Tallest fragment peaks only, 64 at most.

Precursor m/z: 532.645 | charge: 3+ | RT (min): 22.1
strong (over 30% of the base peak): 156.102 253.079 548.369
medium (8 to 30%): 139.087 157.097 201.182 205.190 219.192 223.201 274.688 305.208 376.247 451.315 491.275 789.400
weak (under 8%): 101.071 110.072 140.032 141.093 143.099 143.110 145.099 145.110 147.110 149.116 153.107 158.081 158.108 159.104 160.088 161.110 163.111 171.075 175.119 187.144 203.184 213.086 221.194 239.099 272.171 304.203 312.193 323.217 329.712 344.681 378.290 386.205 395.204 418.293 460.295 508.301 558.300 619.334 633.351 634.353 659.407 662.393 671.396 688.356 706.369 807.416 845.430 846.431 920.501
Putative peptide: [iTRAQ8plex]-ADQSTLQPK[iTRAQ8plex] (high, 99%)
PTMs: an iTRAQ 8-plex tag on the N-terminus and an iTRAQ 8-plex tag on K9 | Elemental formula: C55[13C]14H118N18[15N]2O22 | Intensity explained: 24% | Backbone bonds with an ion: 8 of 8 | Observed mass: 1594.913 Da | Order taken from the database: none
Fragment annotation: immonium Q = 101.071 | y2^2 = 274.688 | b1 = 376.247 | y1 = 451.315 | b2 = 491.275 | y2 = 548.369 | b3 = 619.334 | y3-NH3 = 659.407 | b4-H2O = 688.356 | b4 = 706.369 | b5-H2O = 789.400 | b5 = 807.416 | b6 = 920.501

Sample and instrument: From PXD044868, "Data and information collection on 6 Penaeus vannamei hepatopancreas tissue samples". In terms of species, the sample is from Penaeus vannamei. Cleavage enzyme: trypsin. Mass spectrometer: Q Exactive HF.